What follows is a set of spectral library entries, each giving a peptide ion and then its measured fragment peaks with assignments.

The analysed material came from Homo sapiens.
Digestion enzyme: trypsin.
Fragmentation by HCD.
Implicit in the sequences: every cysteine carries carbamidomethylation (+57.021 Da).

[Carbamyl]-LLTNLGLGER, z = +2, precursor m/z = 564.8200
120.080 34
129.102 54 a(1)
130.086 7
147.113 9
157.096 58 b(1)
163.086 8
175.118 41 y(1)
187.107 6
187.143 6 int. LT-CO
199.180 14
201.122 12
215.138 7 int. LT
216.097 10 int. TN
226.118 7
227.174 12
228.134 7 int. NL
229.117 8
244.128 11
262.139 12
270.180 27 b(2)
271.092 16
272.123 56
286.139 14
288.202 14
311.169 6 int. LTN-H2O
329.180 10 int. LTN
331.134 8
343.160 11
353.216 9 b(3)-H2O
357.212 6
361.181 19 y(3)
370.161 13
375.224 12
385.203 6
386.201 8 int. TNLG
387.269 6
401.286 8
412.178 11
435.260 14
472.324 17
474.270 10 y(4)
478.269 6
511.247 8
514.263 7 y(5)-NH3
519.750 7
531.286 74 y(5)
583.355 6
600.381 43
601.230 6
644.370 38 y(6)
651.338 6
660.354 25
699.446 28
741.391 10 y(7)-NH3
758.412 56 y(7)
786.479 98
839.505 9
842.432 12 y(8)-NH3
857.516 55
859.459 100 y(8)
869.492 9
955.519 7 y(9)-NH3
956.537 7
972.544 34 y(9)
How sure: 99%

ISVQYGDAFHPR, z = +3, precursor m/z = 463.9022
110.071 8 imm H
117.102 10
120.081 5 imm F
136.075 18 imm Y
159.113 44 int. SV-CO
173.128 29 a(2)
175.119 11 y(1)
183.113 8 b(2)-H2O
187.107 19 int. SV
194.081 3
201.123 27 b(2)
205.119 5 y(3)²⁺
211.107 11
221.092 3 int. YG
228.134 27 int. VQ
244.092 3 int. GDA
246.123 7
247.107 15
255.144 5 y(2)-NH3
264.134 14 int. QY-CO
272.171 83 y(2)
274.118 5
275.101 6
278.653 4 y(4)²⁺
282.181 11 b(3)-H2O
292.129 5 int. QY
297.155 3 int. SVQ-H2O
314.171 10 y(5)²⁺
315.166 21 int. SVQ
336.118 8 int. YGD
356.171 3 int. AFH
358.169 5
371.684 5 y(6)²⁺
400.195 18 y(7)²⁺
401.145 3
409.230 42 y(3)
446.166 7
447.150 14
478.229 3 int. SVQY
481.727 30 y(8)²⁺
500.229 3
518.187 10
528.233 9
536.751 65 y(9)-H2O²⁺
537.247 85 y(9)-NH3²⁺
545.756 10 y(9)²⁺
556.298 32 y(4)
577.771 5
595.289 7 y(10)²⁺
627.335 56 y(5)
630.294 3 y(11)-NH3²⁺
638.805 11 y(11)²⁺
663.288 3
691.281 8
742.361 21 y(6)
774.319 5
782.357 3 y(7)-NH3
799.383 94 y(7)
802.312 8
945.424 3 y(8)-NH3
962.446 100 y(8)
1005.440 3
1073.479 16 y(9)-NH3
1090.505 18 y(9)
How sure: 99%

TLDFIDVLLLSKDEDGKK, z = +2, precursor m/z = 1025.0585
120.081 13 imm F
129.103 28 y(1)-H2O
147.113 13 y(1)
186.124 12 int. GK
187.145 55 a(2)
215.139 37 b(2)
229.119 6 int. LD
233.165 7
235.108 13 int. DF-CO
263.103 19 int. DF
328.187 8 int. IDV
330.166 100 b(3)
332.230 35 y(3)
376.187 23 int. LDF
441.272 7 int. IDVL
447.258 17 y(4)
449.240 37 a(4)
459.225 17 b(4)-H2O
477.235 57 b(4)
491.215 20 int. DFID
562.326 11
572.310 11 b(5)-H2O
576.300 23 y(5)
590.281 7
590.327 13
673.318 16 y(6)-H2O
687.335 10 b(6)-H2O
688.323 6
691.328 30 y(6)
703.361 9
705.346 30 b(6)
730.405 8 y(13)²⁺
760.344 13
786.405 21 b(7)-H2O
786.948 8 y(14)²⁺
801.403 7
804.415 26 b(7)
819.422 21 y(7)
860.482 16 y(15)²⁺
873.428 11
888.447 6 y(8)-H2O
899.489 13 b(8)-H2O
906.454 70 y(8)
914.488 6
917.499 19 b(8)
918.499 31
961.015 6
986.517 8
1001.529 7 y(9)-H2O
1013.569 6
1016.057 15 prec-H2O²⁺
1016.557 20 prec-NH3²⁺
1019.539 65 y(9)
1030.586 8 b(9)
1099.600 9
1128.579 6
1132.623 62 y(10)
1245.708 62 y(11)
1313.700 7
1344.777 23 y(12)
1459.802 60 y(13)
1572.889 17 y(14)
1717.893 7 b(15)
1834.987 6 y(16)
How sure: 99%